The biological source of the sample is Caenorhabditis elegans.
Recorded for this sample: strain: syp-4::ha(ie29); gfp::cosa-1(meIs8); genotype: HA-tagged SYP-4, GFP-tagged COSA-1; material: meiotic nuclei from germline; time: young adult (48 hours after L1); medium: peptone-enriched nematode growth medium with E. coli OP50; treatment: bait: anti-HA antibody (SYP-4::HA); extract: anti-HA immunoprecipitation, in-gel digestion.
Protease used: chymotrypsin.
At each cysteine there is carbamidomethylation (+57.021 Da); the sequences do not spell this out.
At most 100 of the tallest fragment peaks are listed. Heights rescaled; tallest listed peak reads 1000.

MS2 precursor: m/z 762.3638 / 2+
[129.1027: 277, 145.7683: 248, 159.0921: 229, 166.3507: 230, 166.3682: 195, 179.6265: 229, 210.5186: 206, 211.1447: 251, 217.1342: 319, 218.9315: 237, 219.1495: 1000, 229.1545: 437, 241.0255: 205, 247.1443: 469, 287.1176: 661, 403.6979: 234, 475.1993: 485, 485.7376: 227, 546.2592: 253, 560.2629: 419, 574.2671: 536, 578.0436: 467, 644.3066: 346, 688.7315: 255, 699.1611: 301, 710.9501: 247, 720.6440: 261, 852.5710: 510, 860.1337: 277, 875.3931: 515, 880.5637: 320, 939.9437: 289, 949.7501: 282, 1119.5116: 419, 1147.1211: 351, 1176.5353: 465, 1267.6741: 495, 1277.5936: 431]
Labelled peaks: y2 287.1176, y4 475.1993, y5 574.2671, y8 875.3931, y10 1119.5116, y10^2 560.2629, y11 1176.5353, y12 1277.5936, b2 247.1443, a2 219.1495, int(PFSDV) 546.2592
Rank 1: VFTGPFSDVVTSHM
ID confidence: near certain
Other candidates: n/a
Elemental formula: C69H102N16O21S
Calculated monoisotopic mass: 1522.7126 Da
Share of listed intensity explained: 42%
From protein: Major sperm protein (vpr-1, O44782)
Taxon: Caenorhabditis elegans
Precursor neutral mass: 1522.713 Da
Termini: one end was not made by the enzyme
Order taken from the database: V1-F2, P5-F6, S7-V9, T11-S12, H13-M14